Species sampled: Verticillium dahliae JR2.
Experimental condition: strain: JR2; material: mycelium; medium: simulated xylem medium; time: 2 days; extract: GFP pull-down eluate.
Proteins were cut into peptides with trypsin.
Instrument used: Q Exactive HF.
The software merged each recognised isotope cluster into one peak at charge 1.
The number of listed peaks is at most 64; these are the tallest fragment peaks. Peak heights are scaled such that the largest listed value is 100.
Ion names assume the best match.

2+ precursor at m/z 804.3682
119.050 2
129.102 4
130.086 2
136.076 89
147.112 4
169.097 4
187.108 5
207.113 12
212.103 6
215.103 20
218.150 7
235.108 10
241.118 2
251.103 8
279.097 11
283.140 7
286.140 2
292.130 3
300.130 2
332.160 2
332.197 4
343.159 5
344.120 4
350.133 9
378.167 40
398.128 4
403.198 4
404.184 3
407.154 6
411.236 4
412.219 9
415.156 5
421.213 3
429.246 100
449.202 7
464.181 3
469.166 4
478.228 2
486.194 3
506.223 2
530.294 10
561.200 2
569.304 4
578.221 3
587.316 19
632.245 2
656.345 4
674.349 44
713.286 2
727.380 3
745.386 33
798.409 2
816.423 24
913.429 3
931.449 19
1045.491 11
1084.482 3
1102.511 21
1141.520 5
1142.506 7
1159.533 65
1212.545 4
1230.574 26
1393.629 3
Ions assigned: 129.102 = y1-H2O; 130.086 = y1-NH3; 136.076 = imm. Y; 147.112 = y1; 187.108 = a2; 207.113 = internal YA-CO; 212.103 = internal PN; 215.103 = b2; 218.150 = y2; 235.108 = internal YA; 251.103 = internal DY-CO; 279.097 = internal DY; 283.140 = internal PNA; 292.130 = internal YAG; 300.130 = internal AGGN; 332.197 = y3; 343.159 = internal SGTP; 344.120 = internal GGND; 350.133 = internal DYA; 378.167 = b3; 407.154 = internal DYAG; 411.236 = y4-H2O; 412.219 = y4-NH3; 429.246 = y4; 449.202 = b4; 478.228 = a5; 506.223 = b5; 530.294 = y5; 569.304 = y6-H2O; 587.316 = y6; 674.349 = y7; 727.380 = y8-H2O; 745.386 = y8; 798.409 = y9-H2O; 816.423 = y9; 913.429 = y10-H2O; 931.449 = y10; 1045.491 = y11; 1102.511 = y12; 1141.520 = y13-H2O; 1142.506 = y13-NH3; 1159.533 = y13; 1230.574 = y14; 1393.629 = y15
Assignment: VDYAGGNDAASGTPNAK - 99%
Modifications: none
Calculated mass: 1606.7223 Da
Termini: one end was not made by the enzyme
Order not fixed by the main ion series: V1-D2